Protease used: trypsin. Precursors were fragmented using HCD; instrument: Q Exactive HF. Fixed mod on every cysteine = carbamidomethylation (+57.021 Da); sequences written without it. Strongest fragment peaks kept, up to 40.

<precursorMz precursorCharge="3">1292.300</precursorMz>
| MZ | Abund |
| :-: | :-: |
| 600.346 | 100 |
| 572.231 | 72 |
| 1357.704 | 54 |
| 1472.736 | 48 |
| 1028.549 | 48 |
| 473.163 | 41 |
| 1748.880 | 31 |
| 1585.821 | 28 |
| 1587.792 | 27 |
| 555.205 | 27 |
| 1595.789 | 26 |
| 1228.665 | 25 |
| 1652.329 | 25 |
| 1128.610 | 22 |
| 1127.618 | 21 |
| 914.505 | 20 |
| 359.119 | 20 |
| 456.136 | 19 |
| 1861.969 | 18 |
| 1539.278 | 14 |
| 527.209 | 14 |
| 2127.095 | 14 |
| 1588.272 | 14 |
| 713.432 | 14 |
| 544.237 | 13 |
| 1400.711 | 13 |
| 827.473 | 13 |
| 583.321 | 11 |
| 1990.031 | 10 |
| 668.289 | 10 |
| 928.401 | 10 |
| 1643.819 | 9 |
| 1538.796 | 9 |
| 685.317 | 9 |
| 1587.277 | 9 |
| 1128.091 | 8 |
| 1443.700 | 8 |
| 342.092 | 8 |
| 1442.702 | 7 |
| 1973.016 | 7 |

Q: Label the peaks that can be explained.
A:
600.346	y5
572.231	b5
1357.704	y12
1472.736	y13
1028.549	y9
473.163	b4
1748.880	y15
1585.821	y14
555.205	b5-17
1595.789	y27^2
1228.665	y11
1652.329	y28^2
1127.618	y10
914.505	y8
359.119	b3
456.136	b4-17
1861.969	y16
2127.095	y18
713.432	y6
544.237	a5
1400.711	y24^2
827.473	y7
583.321	y5-17
1990.031	y17
668.289	b6-17
928.401	b8
1643.819	y28-17^2
685.317	b6
1587.277	y27-17^2
1128.091	y19^2
342.092	b3-17

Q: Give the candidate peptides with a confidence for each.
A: DNENVINEFSSELEKHQLYIDETVNSNIPTNLR (firm, 99%)